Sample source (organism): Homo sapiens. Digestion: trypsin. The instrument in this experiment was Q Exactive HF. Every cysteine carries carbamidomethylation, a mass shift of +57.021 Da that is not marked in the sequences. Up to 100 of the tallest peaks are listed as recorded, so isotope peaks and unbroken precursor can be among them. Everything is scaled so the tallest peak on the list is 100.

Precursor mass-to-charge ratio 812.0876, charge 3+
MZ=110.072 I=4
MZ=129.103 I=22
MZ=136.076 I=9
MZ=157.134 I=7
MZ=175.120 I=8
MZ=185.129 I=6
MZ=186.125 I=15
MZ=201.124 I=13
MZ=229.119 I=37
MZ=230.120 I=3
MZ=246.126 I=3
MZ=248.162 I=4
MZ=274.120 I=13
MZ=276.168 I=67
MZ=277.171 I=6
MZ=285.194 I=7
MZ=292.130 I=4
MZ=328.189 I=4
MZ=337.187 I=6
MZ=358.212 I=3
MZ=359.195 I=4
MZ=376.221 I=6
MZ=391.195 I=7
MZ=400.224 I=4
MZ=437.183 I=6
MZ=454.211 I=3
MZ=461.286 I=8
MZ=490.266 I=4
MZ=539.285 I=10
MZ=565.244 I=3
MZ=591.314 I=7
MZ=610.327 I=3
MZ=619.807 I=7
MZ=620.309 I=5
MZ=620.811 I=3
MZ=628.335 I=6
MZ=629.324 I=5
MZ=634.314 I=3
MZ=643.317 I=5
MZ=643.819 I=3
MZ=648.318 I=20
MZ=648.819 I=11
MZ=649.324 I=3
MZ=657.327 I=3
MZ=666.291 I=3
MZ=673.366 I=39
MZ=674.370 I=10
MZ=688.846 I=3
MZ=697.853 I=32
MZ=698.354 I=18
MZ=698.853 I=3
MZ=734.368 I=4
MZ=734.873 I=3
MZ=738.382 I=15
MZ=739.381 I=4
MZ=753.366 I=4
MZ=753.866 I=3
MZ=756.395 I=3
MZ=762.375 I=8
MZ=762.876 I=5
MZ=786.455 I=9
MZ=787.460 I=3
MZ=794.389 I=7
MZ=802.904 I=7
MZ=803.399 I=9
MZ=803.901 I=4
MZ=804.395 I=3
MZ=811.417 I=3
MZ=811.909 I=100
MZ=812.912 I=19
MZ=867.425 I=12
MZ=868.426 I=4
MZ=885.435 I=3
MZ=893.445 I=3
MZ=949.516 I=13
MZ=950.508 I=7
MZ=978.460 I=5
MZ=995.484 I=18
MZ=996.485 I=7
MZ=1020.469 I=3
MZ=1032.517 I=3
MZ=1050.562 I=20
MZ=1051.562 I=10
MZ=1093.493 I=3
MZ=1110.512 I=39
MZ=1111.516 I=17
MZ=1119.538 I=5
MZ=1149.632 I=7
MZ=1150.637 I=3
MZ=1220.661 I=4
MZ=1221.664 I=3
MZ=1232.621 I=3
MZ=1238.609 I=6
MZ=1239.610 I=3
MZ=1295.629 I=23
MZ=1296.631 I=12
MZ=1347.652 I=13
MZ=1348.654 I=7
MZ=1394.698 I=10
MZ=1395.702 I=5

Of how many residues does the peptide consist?
Peptide length = 22 residues.

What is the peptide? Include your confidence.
{"AIVHDNKDGTYAVTYIPDKTGR": 0.99}

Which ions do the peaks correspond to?
110.072 imm. H, 136.076 imm. Y, 157.134 a2, 175.120 y1, 185.129 b2, 337.187 y6++, 461.286 y4, 634.314 b12-H2O++, 643.317 b12++, 643.819 b12++ isotope, 673.366 y6, 674.370 y6 isotope, 734.368 b14-H2O++, 734.873 b14-H2O++ isotope, 786.455 y7, 787.460 y7 isotope, 893.445 b8, 949.516 y8, 1050.562 y9, 1051.562 y9 isotope, 1149.632 y10, 1150.637 y10 isotope, 1220.661 y11, 1221.664 y11 isotope

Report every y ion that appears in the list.
y1, y4, y6, y7, y8, y9, y10 and y11.

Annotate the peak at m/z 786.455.
What appears at m/z 786.455 is y7, namely the last 7 residues (IPDKTGR), charge 1+.